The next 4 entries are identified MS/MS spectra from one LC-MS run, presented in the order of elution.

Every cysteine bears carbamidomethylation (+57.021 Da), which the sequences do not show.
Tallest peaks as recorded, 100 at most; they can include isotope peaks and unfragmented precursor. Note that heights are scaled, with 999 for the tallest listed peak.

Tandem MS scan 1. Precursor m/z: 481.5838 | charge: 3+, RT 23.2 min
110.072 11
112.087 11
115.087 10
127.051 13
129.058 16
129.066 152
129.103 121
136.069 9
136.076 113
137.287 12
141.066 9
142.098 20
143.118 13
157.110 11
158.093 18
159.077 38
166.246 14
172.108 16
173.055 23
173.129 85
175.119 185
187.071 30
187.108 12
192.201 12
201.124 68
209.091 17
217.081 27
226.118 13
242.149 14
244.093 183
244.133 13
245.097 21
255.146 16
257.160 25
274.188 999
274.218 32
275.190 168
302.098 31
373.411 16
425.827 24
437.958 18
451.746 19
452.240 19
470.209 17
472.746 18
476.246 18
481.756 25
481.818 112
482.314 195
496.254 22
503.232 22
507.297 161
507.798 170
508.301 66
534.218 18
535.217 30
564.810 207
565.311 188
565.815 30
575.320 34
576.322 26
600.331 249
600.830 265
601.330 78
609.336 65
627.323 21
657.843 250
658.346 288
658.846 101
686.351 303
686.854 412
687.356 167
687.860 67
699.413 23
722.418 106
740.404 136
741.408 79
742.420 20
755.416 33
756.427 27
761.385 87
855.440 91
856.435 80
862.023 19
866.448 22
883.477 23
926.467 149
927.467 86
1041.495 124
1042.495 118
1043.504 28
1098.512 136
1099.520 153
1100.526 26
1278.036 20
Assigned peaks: 112.09: imm R-NH3, 129.07: b2, 157.11: y1-H2O, 158.09: y1-NH3, 159.08: int(DA-CO), 173.06: int(GD), 175.12: y1, 187.07: int(DA), 242.15: int(LQ), 244.09: b3, 245.10: b3 isotope, 257.16: y2-NH3, 274.19: y2, 275.19: y2 isotope, 302.10: int(DAD), 507.30: y8 2+, 507.80: y8 2+ isotope, 508.30: y8 2+ 2nd isotope, 564.81: y9 2+, 565.31: y9 2+ isotope, 565.82: y9 2+ 2nd isotope, 600.33: y10 2+, 600.83: y10 2+ isotope, 601.33: y10 2+ 2nd isotope, 657.84: y11 2+, 658.35: y11 2+ isotope, 658.85: y11 2+ 2nd isotope, 686.35: y12 2+, 686.85: y12 2+ isotope, 687.36: y12 2+ 2nd isotope, 687.86: y12 2+ 3rd isotope, 755.42: y6-NH3, 883.48: y7-NH3, 926.47: b9, 927.47: b9 isotope
Match: AGDADLQVRQDVR (confident)
Mods: none; Elemental formula: C58H99N21O22

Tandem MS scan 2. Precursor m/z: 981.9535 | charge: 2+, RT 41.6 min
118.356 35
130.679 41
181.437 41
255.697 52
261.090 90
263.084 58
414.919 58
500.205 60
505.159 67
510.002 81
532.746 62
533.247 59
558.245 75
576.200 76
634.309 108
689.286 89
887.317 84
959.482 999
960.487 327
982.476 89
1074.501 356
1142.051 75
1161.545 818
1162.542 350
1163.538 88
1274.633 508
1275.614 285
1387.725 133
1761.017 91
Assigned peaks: 261.09: b2, 505.16: b4, 576.20: b5, 634.31: y6, 689.29: b6, 959.48: y9, 960.49: y9 isotope, 1074.50: y10, 1161.55: y11, 1162.54: y11 isotope, 1163.54: y11 2nd isotope, 1274.63: y12, 1387.73: y13
Match: MEEDALLSDPVETSAEAR (fairly confident)
Mods: none; Elemental formula: C80H131N21O34S

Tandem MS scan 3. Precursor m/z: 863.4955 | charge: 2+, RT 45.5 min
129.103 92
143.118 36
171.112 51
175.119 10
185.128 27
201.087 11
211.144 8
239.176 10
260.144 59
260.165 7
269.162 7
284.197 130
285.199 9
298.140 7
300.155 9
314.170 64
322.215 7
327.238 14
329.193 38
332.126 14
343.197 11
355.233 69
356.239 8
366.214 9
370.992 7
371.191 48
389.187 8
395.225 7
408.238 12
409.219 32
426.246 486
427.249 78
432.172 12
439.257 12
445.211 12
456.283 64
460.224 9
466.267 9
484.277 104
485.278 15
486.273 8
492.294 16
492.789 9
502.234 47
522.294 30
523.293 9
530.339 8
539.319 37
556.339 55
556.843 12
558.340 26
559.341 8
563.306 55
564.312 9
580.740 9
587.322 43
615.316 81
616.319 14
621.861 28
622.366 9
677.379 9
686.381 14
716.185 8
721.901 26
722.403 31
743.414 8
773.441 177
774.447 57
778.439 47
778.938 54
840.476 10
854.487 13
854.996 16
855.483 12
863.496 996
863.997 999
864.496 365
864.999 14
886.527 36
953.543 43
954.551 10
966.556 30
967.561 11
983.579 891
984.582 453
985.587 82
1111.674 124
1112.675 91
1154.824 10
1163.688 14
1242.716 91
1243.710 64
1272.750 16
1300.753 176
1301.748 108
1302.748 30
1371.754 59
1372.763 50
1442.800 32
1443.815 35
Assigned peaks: 143.12: a2, 171.11: b2, 175.12: y1, 185.13: int(LA), 201.09: int(AE), 211.14: int(PL), 260.14: int(MK), 284.20: b3, 285.20: b3 isotope, 314.17: int(LAE), 327.24: a4, 329.19: y3, 332.13: int(AEM), 355.23: b4, 356.24: b4 isotope, 389.19: int(EMK), 408.24: y4-H2O, 409.22: y4-NH3, 426.25: y4, 427.25: y4 isotope, 445.21: int(LAEM), 456.28: a5, 460.22: int(AEMK), 466.27: b5-H2O, 484.28: b5, 485.28: b5 isotope, 492.29: y9 2+, 556.34: y10 2+, 556.84: y10 2+ isotope, 558.34: int(PLPLH), 559.34: int(PLPLH) isotope, 563.31: y5, 564.31: y5 isotope, 587.32: a6, 615.32: b6, 616.32: b6 isotope, 621.86: y11 2+, 622.37: y11 2+ isotope, 677.38: y12-H2O 2+, 686.38: y12 2+, 721.90: y13 2+, 722.40: y13 2+ isotope, 743.41: b7, 773.44: y7, 774.45: y7 isotope, 778.44: y14 2+, 778.94: y14 2+ isotope, 854.49: parent-H2O 2+, 855.00: parent-H2O 2+ isotope, 863.50: parent 2+, 864.00: parent 2+ isotope, 864.50: parent 2+ 2nd isotope, 865.00: parent 2+ 3rd isotope, 886.53: y8, 953.54: b9, 954.55: b9 isotope, 966.56: y9-NH3, 967.56: y9-NH3 isotope, 983.58: y9, 984.58: y9 isotope, 985.59: y9 2nd isotope, 1111.67: y10, 1112.68: y10 isotope, 1163.69: b11, 1242.72: y11, 1243.71: y11 isotope, 1272.75: a12, 1300.75: b12, 1301.75: b12 isotope, 1302.75: b12 2nd isotope, 1371.75: y12, 1372.76: y12 isotope, 1442.80: y13, 1443.82: y13 isotope
Match: GILAEMKPLPLHPPGR (confident)
Mods: none; Elemental formula: C79H132N22O19S

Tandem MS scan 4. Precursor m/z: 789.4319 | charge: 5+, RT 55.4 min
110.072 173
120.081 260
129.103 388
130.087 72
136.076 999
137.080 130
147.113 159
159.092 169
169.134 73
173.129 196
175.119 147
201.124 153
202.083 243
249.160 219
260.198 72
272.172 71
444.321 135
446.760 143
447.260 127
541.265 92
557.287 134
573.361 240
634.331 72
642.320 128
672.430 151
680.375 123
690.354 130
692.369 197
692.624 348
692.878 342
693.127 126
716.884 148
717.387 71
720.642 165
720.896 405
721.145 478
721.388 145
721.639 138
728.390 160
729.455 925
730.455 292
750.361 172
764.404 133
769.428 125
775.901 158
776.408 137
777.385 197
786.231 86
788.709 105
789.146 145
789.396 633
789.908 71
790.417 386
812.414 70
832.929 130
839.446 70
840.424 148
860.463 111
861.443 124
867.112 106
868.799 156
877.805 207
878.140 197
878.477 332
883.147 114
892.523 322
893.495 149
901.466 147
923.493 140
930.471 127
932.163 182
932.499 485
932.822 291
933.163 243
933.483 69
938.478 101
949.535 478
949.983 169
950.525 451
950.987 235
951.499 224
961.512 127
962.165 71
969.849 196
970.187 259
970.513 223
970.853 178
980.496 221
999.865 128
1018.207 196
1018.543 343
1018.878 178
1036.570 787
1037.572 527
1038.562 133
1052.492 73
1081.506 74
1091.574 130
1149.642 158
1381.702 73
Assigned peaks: 110.07: imm H, 120.08: imm F, 129.10: y1-H2O, 130.09: y1-NH3, 136.08: imm Y, 137.08: imm Y isotope, 147.11: y1, 173.13: int(LS-CO), 201.12: int(LS), 202.08: b2, 260.20: y2, 444.32: y4, 446.76: y8 2+, 447.26: y8 2+ isotope, 573.36: y5, 642.32: b16 3+, 672.43: y6, 729.46: y7, 730.46: y7 isotope, 769.43: b19 3+, 775.90: b13 2+, 776.41: b13 2+ isotope, 812.41: b20 3+, 877.81: b22 3+, 878.14: b22 3+ isotope, 878.48: b22 3+ 2nd isotope, 892.52: y8, 930.47: b9-NH3, 932.16: b23 3+, 932.50: y9-NH3, 949.54: y9, 950.53: y24 3+, 969.85: b24 3+, 970.19: b24 3+ isotope, 970.51: b24 3+ 2nd isotope, 970.85: b24 3+ 3rd isotope, 1036.57: y10, 1037.57: y10 isotope, 1149.64: y11
Match: SNAGKINYVFRHYIFNPRKEPVYLSGYGVELAIK (fairly confident)
Mods: none; Elemental formula: C185H280N48O48

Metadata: The sample derives from Homo sapiens. Proteins were digested with trypsin. Acquired with HCD fragmentation.